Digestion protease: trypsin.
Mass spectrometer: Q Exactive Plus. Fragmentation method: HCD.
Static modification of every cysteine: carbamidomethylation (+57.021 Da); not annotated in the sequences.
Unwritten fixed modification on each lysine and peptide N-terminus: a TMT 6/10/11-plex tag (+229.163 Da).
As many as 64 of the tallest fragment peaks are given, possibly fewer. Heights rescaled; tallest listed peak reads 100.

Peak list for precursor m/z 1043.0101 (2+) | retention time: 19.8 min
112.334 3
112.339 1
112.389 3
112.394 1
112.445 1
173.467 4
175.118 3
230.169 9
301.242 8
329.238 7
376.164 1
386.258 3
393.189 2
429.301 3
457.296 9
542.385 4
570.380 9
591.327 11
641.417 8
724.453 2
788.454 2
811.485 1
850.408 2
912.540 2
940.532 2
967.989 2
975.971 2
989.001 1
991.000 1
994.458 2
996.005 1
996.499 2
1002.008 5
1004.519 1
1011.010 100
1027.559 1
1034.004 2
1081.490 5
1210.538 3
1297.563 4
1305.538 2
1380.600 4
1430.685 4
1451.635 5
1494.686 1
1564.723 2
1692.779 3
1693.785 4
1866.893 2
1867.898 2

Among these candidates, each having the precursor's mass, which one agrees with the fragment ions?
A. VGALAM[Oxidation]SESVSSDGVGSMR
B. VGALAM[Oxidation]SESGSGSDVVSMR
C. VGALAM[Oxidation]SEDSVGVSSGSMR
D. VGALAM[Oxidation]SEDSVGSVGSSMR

Best fit: B
Per candidate, the matched b and y ions number 13 for A, 16 for B, 12 for C and 12 for D.

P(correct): 99%
Fragment ions:
175.12	y(1)
230.17	cleaved tag
301.24	a(1)
329.24	b(1)
376.16	y(3)-NH3
386.26	b(2)
393.19	y(3)
429.30	a(3)
457.30	b(3)
542.39	a(4)
570.38	b(4)
591.33	y(5)
641.42	b(5)
724.45	b(6)-CH4SO
788.45	b(6)
811.49	b(7)-CH4SO
850.41	y(8)
940.53	b(8)-CH4SO
994.46	y(10)
1004.52	b(8)
1011.01	precursor-CH4SO++
1027.56	b(9)-CH4SO
1034.00	precursor-H2O++
1081.49	y(11)
1210.54	y(12)
1297.56	y(13)
1380.60	y(14)-CH4SO
1430.69	b(14)-CH4SO
1451.64	y(15)-CH4SO
1494.69	b(14)
1564.72	y(16)-CH4SO
1692.78	y(18)-CH4SO
1693.79	y(18)-CH4SO 13C